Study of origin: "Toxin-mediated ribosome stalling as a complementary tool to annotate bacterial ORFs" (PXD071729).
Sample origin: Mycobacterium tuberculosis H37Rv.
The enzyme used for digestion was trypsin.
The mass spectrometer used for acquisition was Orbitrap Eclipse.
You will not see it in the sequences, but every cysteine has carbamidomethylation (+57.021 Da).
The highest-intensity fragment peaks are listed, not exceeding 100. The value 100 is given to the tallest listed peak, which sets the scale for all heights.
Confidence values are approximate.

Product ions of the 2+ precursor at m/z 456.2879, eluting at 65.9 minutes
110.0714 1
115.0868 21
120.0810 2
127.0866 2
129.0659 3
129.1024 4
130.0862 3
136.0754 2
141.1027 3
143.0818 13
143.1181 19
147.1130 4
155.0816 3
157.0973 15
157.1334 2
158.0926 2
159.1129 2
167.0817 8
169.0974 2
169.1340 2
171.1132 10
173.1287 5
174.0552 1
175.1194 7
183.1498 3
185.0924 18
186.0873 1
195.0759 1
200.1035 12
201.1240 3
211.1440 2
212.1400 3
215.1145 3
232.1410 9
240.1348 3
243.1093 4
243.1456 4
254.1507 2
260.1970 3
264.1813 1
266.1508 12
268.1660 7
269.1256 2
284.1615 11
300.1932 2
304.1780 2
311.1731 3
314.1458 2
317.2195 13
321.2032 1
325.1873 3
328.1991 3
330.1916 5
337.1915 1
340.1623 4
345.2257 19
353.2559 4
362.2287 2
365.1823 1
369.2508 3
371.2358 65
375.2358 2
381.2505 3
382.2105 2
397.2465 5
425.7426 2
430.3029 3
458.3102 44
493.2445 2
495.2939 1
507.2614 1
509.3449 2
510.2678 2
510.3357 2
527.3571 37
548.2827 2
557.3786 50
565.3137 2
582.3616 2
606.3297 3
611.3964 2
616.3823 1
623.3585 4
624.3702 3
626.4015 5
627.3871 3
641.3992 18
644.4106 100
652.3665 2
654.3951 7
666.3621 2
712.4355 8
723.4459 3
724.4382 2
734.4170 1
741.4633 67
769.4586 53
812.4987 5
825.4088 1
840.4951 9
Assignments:
| m/z | ion |
|---|---|
| 175.1194 | y1 |
| 232.1410 | y2 |
| 345.2257 | y3 |
| 458.3102 | y4 |
| 557.3786 | y5 |
| 644.4106 | y6 |
| 741.4633 | y7 |
| 371.2358 | y7²⁺ |
| 812.4987 | y8 |
| 171.1132 | b2 |
| 268.1660 | b3 |
| 158.0926 | y1-NH3 |
| 215.1145 | y2-NH3 |
| 328.1991 | y3-NH3 |
| 626.4015 | y6-H2O |
| 627.3871 | y6-NH3 |
| 723.4459 | y7-H2O |
| 724.4382 | y7-NH3 |
| 362.2287 | y7-H2O²⁺ |
| 337.1915 | b4-H2O |
| 143.1181 | a2 |
| 141.1027 | int(AP-CO) |
| 157.0973 | int(PS-CO) |
| 167.0817 | int(PS-H2O) |
| 169.0974 | int(AP) |
| 185.0924 | int(PS) |
| 266.1508 | int(PSV-H2O) |
| 284.1615 | int(PSV) |
| 300.1932 | int(SVL) |
| 397.2465 | int(PSVL) |
Likeliest peptide: VAPSVLLGR 99%
Modified residues: none; Calculated mass: 910.5600 Da; Precursor error: +1.4 ppm; Matched intensity: 60%; Cleavages seen: 8 of 8; Protein's organism: Mycobacterium tuberculosis